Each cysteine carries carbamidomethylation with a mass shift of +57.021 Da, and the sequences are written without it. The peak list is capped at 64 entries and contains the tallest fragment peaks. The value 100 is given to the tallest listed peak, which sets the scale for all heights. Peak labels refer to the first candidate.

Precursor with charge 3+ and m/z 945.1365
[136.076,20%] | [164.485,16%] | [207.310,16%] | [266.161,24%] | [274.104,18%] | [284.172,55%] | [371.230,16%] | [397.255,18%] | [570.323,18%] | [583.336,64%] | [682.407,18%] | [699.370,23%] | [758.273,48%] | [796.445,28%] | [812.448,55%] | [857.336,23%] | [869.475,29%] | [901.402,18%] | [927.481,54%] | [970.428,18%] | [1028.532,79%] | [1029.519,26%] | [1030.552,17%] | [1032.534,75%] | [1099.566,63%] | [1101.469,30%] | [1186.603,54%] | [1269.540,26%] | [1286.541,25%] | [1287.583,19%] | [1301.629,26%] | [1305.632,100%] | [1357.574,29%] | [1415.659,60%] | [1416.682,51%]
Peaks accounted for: 284.172 y2 +HK | 397.255 y3 +L | 583.336 y4 +W | 682.407 y5 +V | 796.445 y6 +N | 927.481 y7 +M | 1028.532 y8 +T | 1099.566 y9 +A | 1186.603 y10 +S | 1301.629 y11 +D | 1415.659 y12 +N | 371.230 b3 +KEL | 570.323 b5 +AQ | 699.370 b6 +E | 812.448 b7 +L | 869.475 b8 +G | 1032.534 b9 +Y | 1305.632 b12 +TGD | 266.161 y2-H2O | 274.104 internal-TGD | 136.076 imm Y
Assignment: KELAQELGYTGDINDSATMNVWLHK (prob. 0.99)
Modifications: none | Formula: C124H193N33O41S | Calculated monoisotopic mass: 2832.3752 Da | Bonds covered: 18 of 24 | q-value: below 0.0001 | Taxon: Brucella abortus | Observed mass: 2832.388 Da

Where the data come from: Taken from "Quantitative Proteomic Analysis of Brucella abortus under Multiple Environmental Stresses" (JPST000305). The biological source of the sample is Brucella abortus. Proteolytic enzyme: trypsin. The instrument used was Q Exactive.